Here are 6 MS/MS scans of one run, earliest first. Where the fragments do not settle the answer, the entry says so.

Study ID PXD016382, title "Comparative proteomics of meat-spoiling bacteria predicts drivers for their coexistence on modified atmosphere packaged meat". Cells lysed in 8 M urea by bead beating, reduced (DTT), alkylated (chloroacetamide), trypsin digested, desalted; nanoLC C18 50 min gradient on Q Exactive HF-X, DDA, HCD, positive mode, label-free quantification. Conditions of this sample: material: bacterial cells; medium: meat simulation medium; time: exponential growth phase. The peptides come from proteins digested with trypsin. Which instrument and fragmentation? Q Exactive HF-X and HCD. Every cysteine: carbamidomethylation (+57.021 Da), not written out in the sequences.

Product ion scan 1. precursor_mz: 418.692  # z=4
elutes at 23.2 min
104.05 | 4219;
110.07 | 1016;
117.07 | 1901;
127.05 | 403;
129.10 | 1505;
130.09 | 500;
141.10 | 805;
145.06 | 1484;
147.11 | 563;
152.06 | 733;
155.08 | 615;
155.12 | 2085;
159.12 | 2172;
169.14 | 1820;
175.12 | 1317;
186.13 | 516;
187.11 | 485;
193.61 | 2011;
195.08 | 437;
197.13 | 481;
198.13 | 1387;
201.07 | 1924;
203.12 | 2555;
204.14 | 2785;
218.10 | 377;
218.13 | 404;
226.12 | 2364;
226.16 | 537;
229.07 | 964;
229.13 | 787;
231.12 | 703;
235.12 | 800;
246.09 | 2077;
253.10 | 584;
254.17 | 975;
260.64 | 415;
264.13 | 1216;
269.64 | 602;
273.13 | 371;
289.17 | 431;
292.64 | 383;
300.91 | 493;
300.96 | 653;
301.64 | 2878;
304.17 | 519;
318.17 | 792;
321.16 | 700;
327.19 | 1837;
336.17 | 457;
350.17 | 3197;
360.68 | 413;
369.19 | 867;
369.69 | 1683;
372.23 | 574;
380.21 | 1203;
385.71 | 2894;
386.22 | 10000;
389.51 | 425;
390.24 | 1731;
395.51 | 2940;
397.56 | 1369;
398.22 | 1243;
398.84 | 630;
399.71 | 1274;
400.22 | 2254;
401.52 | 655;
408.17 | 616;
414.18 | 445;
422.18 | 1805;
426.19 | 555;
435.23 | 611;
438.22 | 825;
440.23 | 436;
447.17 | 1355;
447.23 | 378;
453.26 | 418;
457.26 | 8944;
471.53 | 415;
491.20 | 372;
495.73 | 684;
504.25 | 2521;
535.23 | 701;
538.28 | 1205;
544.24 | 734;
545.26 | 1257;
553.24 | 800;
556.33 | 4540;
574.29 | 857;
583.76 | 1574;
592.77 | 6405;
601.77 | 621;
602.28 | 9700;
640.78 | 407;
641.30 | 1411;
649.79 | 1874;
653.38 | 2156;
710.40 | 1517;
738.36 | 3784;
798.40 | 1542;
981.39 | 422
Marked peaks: 147.11: y1 +K, 204.14: y2 +G, 447.23: y5 +GGE, 504.25: y6 +G, 321.16: y7^2+ +H, 738.36: y8 +P, 369.69: y8^2+, 438.22: y9^2+ +H, 145.06: b2 +GS, 129.10: y1-H2O, 130.09: y1-NH3, 186.13: y2-H2O, 187.11: y2-NH3, 360.68: y8-H2O^2+, 535.23: y11-NH3^2+, 583.76: y12-NH3^2+, 640.78: y13-NH3^2+, 127.05: b2-H2O, 226.12: b3-H2O, 117.07: a2, 104.05: imm M, 110.07: imm H
Leading candidate: GSVMNPND(-h2o)HPHGGGEGK
Estimated probability: 50%
Runners-up: GS(-h2o)VMNPNDHPHGGGEGK (prob. 20%); something unlisted (prob. 30%)
These differ only in where the modification sits.
Neutral mass: 1670.739 Da

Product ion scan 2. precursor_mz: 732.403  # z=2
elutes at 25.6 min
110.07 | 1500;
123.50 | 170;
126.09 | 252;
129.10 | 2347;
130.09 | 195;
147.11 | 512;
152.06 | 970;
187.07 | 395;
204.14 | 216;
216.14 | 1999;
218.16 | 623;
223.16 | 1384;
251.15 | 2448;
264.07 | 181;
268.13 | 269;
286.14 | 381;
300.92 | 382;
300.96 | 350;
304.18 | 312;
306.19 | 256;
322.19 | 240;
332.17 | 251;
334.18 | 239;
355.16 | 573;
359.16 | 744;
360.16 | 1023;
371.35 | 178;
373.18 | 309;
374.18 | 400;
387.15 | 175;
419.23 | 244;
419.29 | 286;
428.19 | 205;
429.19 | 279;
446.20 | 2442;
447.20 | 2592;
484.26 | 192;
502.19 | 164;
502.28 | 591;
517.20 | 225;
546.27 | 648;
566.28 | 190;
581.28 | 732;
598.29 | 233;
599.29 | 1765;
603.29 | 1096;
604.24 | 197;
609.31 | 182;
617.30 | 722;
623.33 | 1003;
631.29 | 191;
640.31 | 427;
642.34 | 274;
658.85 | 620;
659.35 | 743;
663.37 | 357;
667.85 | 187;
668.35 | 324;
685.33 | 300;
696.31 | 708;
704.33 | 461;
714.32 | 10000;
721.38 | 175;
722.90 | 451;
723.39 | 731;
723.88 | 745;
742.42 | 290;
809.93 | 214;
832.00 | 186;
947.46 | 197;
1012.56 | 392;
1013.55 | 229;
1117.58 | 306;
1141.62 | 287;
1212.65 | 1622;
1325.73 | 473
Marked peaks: 147.11: y1 +K, 218.16: y2 +A, 742.42: y7, 1012.56: y9 +NR, 1141.62: y10 +E, 1212.65: y11 +A, 1325.73: y12 +L, 663.37: y12^2+, 251.15: b2 +HL, 322.19: b3 +A, 721.38: b6 +ENR, 1117.58: b10, 623.33: b11^2+ +Q, 658.85: b12^2+ +A, 129.10: y1-H2O, 130.09: y1-NH3, 304.18: b3-H2O, 223.16: a2, 722.90: precursor-H2O^2+, 723.39: precursor-NH3^2+, 110.07: imm H, 659.35: b12^2+ isotope, 723.88: precursor-NH3^2+ isotope
Leading candidate: HLAENRPEGLQAK picked at isotope +1
Estimated probability: 99%
Mods: none | Neutral mass: 1462.791 Da (M+1 peak)

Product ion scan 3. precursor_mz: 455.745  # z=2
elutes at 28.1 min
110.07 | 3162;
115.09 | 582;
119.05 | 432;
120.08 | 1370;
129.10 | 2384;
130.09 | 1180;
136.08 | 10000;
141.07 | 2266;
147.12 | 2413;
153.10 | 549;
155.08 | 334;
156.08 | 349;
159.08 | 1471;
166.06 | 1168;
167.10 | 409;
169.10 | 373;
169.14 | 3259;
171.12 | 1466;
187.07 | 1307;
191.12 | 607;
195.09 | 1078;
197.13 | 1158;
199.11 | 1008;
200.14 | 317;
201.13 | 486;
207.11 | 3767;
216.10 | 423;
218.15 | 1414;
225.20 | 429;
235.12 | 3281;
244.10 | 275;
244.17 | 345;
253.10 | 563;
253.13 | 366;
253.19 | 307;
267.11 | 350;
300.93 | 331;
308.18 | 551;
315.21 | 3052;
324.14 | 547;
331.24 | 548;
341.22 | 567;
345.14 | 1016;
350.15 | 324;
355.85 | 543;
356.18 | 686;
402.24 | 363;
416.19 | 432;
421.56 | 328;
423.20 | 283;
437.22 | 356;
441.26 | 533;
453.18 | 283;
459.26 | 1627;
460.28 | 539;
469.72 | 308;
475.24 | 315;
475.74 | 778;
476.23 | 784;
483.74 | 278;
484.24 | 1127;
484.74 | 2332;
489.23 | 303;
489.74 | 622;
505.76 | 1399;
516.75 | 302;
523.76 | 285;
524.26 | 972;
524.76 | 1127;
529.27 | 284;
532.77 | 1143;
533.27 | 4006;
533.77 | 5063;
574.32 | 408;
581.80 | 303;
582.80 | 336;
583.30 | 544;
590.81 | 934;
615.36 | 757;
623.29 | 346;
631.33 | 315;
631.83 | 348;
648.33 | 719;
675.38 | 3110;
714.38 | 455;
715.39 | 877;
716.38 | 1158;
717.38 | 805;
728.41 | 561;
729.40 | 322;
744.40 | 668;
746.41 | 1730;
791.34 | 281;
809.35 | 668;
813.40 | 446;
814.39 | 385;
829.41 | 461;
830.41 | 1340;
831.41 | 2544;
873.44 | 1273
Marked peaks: 147.12: y1 +K, 218.15: y2 +A, 331.24: y3 +I, 460.28: y4 +E, 574.32: y5 +N, 675.38: y6 +T, 746.41: y7 +A, 129.10: y1-H2O, 130.09: y1-NH3, 200.14: y2-H2O, 201.13: y2-NH3, 728.41: y7-H2O, 207.11: a2, 345.14: internal-TNE, 136.08: imm Y
Leading candidate: YATNEIAK picked at isotope +1
Estimated probability: 98%
Mods: none | Organism: Carnobacterium divergens | Neutral mass: 909.475 Da (M+1 peak)

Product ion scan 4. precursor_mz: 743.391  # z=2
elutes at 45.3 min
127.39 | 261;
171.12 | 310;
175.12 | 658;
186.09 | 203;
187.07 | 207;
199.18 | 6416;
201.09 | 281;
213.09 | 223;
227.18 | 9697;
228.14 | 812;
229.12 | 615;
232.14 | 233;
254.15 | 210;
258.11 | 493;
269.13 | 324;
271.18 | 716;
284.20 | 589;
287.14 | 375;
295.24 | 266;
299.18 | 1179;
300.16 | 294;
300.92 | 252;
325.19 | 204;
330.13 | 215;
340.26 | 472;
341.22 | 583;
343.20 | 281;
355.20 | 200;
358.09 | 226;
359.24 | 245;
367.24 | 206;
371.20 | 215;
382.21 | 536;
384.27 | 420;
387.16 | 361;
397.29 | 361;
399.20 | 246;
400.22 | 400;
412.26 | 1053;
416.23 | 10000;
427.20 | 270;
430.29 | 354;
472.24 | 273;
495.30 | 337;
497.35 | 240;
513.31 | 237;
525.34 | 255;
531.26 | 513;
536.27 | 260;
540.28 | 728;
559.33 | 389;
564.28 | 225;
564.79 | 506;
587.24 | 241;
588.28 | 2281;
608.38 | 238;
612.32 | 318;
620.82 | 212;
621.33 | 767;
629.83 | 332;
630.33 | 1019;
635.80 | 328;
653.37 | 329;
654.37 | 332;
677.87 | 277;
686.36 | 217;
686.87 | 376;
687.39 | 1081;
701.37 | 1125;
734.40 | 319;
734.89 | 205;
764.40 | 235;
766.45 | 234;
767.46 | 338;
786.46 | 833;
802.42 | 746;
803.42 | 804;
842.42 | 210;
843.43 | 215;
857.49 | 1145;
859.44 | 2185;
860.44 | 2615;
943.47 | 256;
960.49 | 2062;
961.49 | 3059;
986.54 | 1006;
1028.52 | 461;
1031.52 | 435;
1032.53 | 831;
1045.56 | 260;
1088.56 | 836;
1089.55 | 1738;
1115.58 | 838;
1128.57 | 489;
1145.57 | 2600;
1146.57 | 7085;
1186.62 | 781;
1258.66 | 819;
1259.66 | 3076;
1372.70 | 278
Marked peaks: 175.12: y1 +R, 359.24: y3 +AI, 430.29: y4 +A, 559.33: y5 +E, 687.39: y6 +Q, 786.46: y7 +V, 857.49: y8 +A, 986.54: y9 +E, 1115.58: y10 +E, 1186.62: y11 +A, 1372.70: y13 +N(deam)A, 229.12: b2 +LN(deam), 300.16: b3 +A, 371.20: b4 +A, 271.18: y2-NH3, 620.82: y12-NH3^2+, 343.20: a4, 734.89: precursor-NH3^2+
Leading candidate: LN(deam)AAEEAVQEAAIR
Estimated probability: 85%
Runners-up: something unlisted (prob. 15%)
Mods: deamidation on N2 | Organism: Carnobacterium divergens | Neutral mass: 1484.767 Da

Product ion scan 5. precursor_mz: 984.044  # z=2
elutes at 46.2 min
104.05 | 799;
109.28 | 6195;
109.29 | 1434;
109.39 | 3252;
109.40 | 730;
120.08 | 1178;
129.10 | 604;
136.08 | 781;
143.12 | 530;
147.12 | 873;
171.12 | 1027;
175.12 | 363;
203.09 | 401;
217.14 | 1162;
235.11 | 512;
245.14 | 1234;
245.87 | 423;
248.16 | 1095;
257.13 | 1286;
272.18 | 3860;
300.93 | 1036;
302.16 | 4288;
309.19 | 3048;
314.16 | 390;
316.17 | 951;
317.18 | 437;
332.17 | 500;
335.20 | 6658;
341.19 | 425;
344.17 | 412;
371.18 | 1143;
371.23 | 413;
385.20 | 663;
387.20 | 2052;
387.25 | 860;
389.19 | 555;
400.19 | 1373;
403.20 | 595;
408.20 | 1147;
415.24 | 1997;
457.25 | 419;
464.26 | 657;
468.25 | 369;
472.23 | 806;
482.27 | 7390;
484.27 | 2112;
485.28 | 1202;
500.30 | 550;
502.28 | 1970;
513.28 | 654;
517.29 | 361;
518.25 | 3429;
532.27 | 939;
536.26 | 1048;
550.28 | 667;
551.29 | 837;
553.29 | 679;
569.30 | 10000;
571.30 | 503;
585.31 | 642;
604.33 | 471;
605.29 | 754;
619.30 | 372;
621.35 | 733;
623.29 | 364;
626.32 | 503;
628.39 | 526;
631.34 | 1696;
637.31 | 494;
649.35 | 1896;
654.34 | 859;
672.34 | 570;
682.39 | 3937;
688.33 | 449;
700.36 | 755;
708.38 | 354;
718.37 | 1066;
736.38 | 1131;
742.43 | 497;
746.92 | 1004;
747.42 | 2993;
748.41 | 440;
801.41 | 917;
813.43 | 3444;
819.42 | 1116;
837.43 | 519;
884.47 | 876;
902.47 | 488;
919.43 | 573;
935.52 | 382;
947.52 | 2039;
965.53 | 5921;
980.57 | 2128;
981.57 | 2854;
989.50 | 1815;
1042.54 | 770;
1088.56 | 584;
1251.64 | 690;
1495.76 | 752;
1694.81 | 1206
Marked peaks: 147.12: y1 +K, 171.12: b2 +VA, 302.16: b3 +M, 415.24: b4 +L, 502.28: b5 +S, 649.35: b6 +F, 736.38: b7 +S, 837.43: b8 +T, 965.53: b9 +K, 129.10: y1-H2O, 484.27: b5-H2O, 631.34: b6-H2O, 718.37: b7-H2O, 819.42: b8-H2O, 947.52: b9-H2O, 143.12: a2, 387.25: a4, 621.35: a6, 708.38: a7, 314.16: internal-MLS-H2O, 316.17: internal-AML, 317.18: internal-STK, 332.17: internal-MLS, 403.20: internal-AMLS, 464.26: internal-FSTK, 104.05: imm M, 120.08: imm F
Leading candidate: VAMLSFSTKGSAKSPLVDK picked at isotope +1
Estimated probability: 90%
Mods: none | Neutral mass: 1966.073 Da (M+1 peak)

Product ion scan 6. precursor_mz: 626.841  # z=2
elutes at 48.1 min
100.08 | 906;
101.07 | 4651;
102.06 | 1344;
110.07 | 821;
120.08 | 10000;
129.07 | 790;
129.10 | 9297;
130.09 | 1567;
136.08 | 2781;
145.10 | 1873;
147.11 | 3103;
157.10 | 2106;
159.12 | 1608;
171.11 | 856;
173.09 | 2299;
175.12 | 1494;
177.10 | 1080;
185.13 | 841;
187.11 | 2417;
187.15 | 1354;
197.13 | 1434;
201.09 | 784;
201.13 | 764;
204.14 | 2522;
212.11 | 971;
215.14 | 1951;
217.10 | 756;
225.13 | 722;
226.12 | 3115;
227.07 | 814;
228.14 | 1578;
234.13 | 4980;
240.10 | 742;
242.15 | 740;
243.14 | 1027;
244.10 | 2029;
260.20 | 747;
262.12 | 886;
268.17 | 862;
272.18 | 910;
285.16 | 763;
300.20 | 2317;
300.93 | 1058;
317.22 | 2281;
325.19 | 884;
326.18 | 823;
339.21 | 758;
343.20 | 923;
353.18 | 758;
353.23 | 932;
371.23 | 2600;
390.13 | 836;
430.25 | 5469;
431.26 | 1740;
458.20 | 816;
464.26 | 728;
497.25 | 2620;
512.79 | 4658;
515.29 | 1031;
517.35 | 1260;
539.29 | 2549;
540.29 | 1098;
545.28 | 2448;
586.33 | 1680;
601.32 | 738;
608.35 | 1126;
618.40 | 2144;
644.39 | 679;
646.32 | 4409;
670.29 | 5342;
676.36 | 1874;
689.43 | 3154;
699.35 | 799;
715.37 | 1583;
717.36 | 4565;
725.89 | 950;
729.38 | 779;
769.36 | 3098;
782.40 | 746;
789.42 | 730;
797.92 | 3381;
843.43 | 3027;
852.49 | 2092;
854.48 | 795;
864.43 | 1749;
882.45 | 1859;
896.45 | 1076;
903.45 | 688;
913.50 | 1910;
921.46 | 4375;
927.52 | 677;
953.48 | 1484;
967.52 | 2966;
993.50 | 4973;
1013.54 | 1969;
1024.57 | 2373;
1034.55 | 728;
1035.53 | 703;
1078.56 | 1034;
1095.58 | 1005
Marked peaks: 147.11: y1 +K, 260.20: y2 +L, 317.22: y3 +G, 517.35: y5 +SL, 618.40: y6 +T, 689.43: y7 +A, 852.49: y8 +Y, 967.52: y9 +D, 1095.58: y10 +Q, 157.10: b2 +GV, 285.16: b3 +Q, 130.09: y1-NH3, 300.20: y3-NH3, 1078.56: y10-NH3, 539.29: y10-H2O^2+, 129.10: a2, 101.07: imm Q, 136.08: imm Y
Leading candidate: GVQDYATSLGLK picked at isotope +1
Estimated probability: 90%
Mods: none | Neutral mass: 1251.667 Da (M+1 peak)